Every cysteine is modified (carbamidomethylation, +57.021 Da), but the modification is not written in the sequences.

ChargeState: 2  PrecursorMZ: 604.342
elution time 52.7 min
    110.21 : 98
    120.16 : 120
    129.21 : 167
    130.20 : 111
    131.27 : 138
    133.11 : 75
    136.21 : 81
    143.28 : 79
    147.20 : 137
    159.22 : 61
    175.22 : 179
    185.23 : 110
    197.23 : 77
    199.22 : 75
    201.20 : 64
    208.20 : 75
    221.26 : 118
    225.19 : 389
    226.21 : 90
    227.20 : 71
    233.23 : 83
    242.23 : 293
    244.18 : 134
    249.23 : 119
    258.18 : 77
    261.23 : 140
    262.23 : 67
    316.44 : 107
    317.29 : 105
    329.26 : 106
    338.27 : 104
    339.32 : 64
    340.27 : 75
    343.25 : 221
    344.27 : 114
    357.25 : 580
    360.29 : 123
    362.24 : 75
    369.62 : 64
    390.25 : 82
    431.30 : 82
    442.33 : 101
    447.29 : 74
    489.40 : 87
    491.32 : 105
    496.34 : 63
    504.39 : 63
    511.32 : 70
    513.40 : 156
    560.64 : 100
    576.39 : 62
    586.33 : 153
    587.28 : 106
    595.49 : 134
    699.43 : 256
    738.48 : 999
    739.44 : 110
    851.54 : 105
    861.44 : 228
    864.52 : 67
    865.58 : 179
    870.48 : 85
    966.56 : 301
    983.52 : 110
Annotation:
  175.22 y1
  513.40 y4
  738.48 y6
  851.54 y7
  966.56 y8
  242.23 b2
  357.25 b3
  496.34 y4-17
  225.19 b2-17
  340.27 b3-17
  329.26 a3
  442.33 a4
  595.49 p-18^2+
  739.44 y6 isotope
Interpretation: LQDIPQPQIR
ID confidence: high, 99%
PTMs: none
Chemical formula: C53H90N16O16
Monoisotopic mass: 1206.6721 Da
Matched intensity: 41%
Residues whose order the peaks leave open: L1-Q2, P5-Q6, P7-I9

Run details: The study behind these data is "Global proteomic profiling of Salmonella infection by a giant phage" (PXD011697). Biological source: Salmonella phage SPN3US. The sample: material: cells; medium: M9CA medium with glucose. Protease used: trypsin. The measurements were made on Orbitrap Fusion Lumos. Fragment tolerance: 0.5 m/z.